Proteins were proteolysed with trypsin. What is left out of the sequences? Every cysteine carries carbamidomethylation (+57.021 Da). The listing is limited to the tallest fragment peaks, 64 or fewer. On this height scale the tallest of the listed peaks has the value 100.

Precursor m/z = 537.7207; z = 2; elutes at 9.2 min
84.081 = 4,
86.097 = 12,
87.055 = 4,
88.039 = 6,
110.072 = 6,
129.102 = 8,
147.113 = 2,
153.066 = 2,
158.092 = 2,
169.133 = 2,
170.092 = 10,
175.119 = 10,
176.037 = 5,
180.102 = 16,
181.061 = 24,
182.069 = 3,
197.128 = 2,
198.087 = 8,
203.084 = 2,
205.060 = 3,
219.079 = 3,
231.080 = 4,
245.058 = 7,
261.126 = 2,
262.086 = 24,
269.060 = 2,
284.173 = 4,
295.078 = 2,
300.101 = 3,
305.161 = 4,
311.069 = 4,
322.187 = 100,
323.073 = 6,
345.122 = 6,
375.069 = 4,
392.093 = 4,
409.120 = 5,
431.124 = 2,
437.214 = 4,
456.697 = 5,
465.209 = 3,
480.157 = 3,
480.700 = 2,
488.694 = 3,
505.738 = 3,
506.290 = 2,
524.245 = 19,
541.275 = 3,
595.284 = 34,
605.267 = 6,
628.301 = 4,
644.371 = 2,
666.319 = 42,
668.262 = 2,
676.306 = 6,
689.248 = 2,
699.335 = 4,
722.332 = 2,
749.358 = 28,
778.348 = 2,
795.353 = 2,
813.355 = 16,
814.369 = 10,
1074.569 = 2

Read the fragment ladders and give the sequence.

A precursor at m/z 537.7207 with charge 2+ means a neutral mass of 1073.427 Da.

Start at 19.018 (water plus a proton) and follow the y series from the C-terminus:
y1 175.119: +156.101 = R
y2 322.187: +147.068 = F
y3 437.214: +115.027 = D
y4 524.245: +87.031 = S
y5 595.284: +71.039 = A
y6 666.319: +71.035 = A
y7 813.355: +147.036 = M(+15.99)
Going from the last y ion to the whole peptide (MH+): 261.08 = a gap, perhaps C(+57.02) + T, or M(+15.99) + N

b fragments, read from the N-terminus, starting with one proton (1.007):
b2 262.086: +261.079 = a gap, perhaps C(+57.02) + T, or M(+15.99) + N
b3 409.120: +147.034 = M(+15.99)
b4 480.157: +71.037 = A

From these steps alone: [gap 261.079]M(ox)AASDFR.

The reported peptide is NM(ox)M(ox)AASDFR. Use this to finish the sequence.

- NM(ox): calculated 261.078, observed 261.079
The whole peptide comes to 1073.427 Da, against 1073.427 measured.

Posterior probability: 99%
Interpreted peaks: a(1) 87.055 | imm D 88.039 | y(1)-NH3 158.092 | y(1) 175.119 | b(2)-CH4SO 198.087 | int. M(ox)A 219.079 | b(2)-NH3 245.058 | b(2) 262.086 | int. M(ox)M(ox) 295.078 | y(2)-NH3 305.161 | y(2) 322.187 | b(3)-CH4SO 345.122 | b(3)-NH3 392.093 | b(3) 409.120 | y(3) 437.214 | b(4) 480.157 | y(8)(2+) 480.700 | y(4) 524.245 | y(5) 595.284 | y(6) 666.319 | y(7)-CH4SO 749.358 | y(7) 813.355